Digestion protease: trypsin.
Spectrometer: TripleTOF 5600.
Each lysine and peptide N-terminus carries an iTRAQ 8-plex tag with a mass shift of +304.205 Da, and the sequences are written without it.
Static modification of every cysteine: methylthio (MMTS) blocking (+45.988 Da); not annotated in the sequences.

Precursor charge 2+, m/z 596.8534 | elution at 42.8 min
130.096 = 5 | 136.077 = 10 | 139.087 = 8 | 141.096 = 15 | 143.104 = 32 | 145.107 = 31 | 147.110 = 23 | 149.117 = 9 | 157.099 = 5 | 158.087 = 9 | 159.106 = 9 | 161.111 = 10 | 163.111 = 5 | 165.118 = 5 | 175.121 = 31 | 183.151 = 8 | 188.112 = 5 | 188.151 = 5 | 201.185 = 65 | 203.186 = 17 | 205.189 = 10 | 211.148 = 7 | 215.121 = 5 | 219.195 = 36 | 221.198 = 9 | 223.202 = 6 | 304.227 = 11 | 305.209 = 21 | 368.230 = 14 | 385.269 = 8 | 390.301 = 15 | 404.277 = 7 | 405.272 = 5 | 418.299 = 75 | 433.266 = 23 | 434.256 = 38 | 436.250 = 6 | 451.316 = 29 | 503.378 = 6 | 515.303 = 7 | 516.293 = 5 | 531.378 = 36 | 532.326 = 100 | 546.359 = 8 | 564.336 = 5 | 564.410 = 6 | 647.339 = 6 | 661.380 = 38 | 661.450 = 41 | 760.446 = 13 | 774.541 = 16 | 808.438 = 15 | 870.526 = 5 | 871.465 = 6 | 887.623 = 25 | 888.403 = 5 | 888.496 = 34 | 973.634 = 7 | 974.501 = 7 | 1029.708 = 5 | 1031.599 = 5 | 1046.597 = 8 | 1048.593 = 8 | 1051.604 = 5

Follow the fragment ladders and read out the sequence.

The precursor at m/z 596.8534 with charge 2+ has a neutral mass of 1191.692 Da.

The y series goes from the C-terminus, and its starting value is water plus a proton (19.018):
y1 175.121: +156.103 = R
y? 532.326: +357.205 = an unassigned stretch
y? 647.339: +115.013 = D
Gap from the last y ion to MH+: 545.36 = a gap, perhaps L/I + Q, after taking off the terminal +304.21

b ions, from the N-terminus, starting at a proton (1.007):
b1 433.266: +432.259 = Q with the terminal +304.21
b2 546.359: +113.093 = L/I
b3 661.380: +115.021 = D
b4 808.438: +147.058 = F
Last b -> MH+ - H2O (whole peptide): 366.25 = an unassigned stretch

Given the precursor mass, the b ion at 808.438 and the y ion at 175.121 break bonds that are 210.15 apart: a gap, perhaps L/I + P

Partial sequence: QLDF{210.15}R. Each L may be isoleucine.

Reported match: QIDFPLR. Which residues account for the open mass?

The gap of 210.15 is PL, calculated 210.137.
Peptide mass: 1191.692 Da (calculated).

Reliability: fairly confident
Peaks accounted for: 175.121 (y(1)), 368.230 (y(3)-NH3), 405.272 (a(1)), 433.266 (b(1)), 515.303 (y(4)-NH3), 532.326 (y(4)), 546.359 (b(2)), 647.339 (y(5)), 661.380 (b(3)), 760.446 (y(6)), 808.438 (b(4))